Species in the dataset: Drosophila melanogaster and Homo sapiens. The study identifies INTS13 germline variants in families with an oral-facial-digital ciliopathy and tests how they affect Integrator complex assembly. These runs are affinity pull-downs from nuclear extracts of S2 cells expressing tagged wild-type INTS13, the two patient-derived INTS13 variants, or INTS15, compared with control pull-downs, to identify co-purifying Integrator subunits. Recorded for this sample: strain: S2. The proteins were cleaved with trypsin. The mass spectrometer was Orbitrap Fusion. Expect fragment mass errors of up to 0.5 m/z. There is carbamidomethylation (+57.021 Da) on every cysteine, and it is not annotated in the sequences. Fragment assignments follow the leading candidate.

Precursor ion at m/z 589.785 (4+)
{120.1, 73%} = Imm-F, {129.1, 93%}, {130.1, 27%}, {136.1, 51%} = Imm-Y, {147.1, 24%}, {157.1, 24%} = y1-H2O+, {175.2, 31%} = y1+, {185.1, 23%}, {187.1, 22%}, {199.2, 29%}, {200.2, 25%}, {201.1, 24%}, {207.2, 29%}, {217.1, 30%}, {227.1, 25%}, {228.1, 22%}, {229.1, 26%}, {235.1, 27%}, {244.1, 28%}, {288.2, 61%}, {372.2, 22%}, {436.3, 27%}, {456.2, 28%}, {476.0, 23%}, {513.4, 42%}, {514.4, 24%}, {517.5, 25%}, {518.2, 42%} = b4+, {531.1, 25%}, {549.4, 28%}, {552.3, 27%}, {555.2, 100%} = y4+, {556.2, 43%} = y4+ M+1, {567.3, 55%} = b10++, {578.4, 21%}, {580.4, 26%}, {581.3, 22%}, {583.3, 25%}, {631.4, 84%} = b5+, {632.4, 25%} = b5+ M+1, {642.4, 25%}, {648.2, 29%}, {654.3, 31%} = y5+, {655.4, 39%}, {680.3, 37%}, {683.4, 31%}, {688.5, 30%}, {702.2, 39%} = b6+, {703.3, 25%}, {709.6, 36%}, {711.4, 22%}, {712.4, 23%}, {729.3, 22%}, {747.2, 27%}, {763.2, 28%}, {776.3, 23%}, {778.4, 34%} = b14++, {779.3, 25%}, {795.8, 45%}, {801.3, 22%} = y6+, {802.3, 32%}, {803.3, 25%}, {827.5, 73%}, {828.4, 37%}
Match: KELFIAPEGM(+15.99)HTGQFVYCGR
Match confidence: high
Other contenders: n/a
Mods: oxidation on M10
Monoisotopic mass: 2355.1140 Da
Backbone bonds with an ion: 8 of 19
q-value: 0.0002
Stretches of unproven order: K1-F4, P7-M10, H11-Q14, Y17-G19